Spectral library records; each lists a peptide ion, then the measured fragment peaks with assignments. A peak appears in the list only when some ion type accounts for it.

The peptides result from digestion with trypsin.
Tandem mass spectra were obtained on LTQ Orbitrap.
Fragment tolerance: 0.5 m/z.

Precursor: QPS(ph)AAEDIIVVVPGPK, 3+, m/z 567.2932
348.35,7 (y7++)
398.08,9 (y4 or b8-H3PO4++)
404.66,29 (y8++)
446.60,15 (b8++)
454.24,6 (b9-H3PO4++)
494.51,30 (b9-H2O++)
497.18,66 (y5)
503.10,42 (b9++)
552.75,65 (b10++)
593.43,18 (b11-H2O++)
596.46,100 (y6)
602.23,54 (b11++)
643.11,24 (b12-H2O++)
651.83,19 (b12++ or b13-H3PO4++)
695.47,49 (y7)
696.30,6 (y7 isotope)
779.36,22 (b7)
780.37,6 (b7 isotope)
808.48,9 (y8)
892.19,54 (b8)
893.15,11 (b8 isotope)
1005.38,10 (b9)
Confidence: 99%